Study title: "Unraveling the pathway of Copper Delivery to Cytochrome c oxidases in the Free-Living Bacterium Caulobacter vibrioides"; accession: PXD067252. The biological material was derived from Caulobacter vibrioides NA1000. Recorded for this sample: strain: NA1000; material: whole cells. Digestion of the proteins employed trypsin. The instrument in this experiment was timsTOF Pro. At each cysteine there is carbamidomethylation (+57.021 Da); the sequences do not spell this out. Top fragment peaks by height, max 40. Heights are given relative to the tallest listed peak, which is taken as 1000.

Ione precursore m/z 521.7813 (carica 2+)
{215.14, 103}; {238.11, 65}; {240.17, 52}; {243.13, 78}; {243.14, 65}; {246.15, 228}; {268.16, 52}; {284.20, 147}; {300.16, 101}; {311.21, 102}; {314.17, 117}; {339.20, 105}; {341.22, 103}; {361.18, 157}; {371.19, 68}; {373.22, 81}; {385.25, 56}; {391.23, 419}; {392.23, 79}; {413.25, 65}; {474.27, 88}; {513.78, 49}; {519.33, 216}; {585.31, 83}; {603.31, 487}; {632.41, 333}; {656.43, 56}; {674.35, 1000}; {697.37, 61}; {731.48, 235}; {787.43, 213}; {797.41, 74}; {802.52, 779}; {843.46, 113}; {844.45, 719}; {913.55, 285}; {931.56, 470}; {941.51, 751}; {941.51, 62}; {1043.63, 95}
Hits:
1. TPGLAELDAR (very high)
Modified residues: none; Calculated mass: 1041.5455 Da; Mass error: +2.5 ppm; Organism: Caulobacter vibrioides; Observed mass: 1041.548 Da; Order not shown by the fragments: A9-R10
Ions assigned: 215.14 int(EL-CO); 238.11 b3-H2O; 243.14 int(EL); 246.15 y2; 268.16 int(PGL); 300.16 int(LDA); 314.17 int(LAE); 361.18 y3; 474.27 y4; 585.31 y5-H2O; 603.31 y5; 674.35 y6; 787.43 y7; 797.41 b8; 844.45 y8; 941.51 y9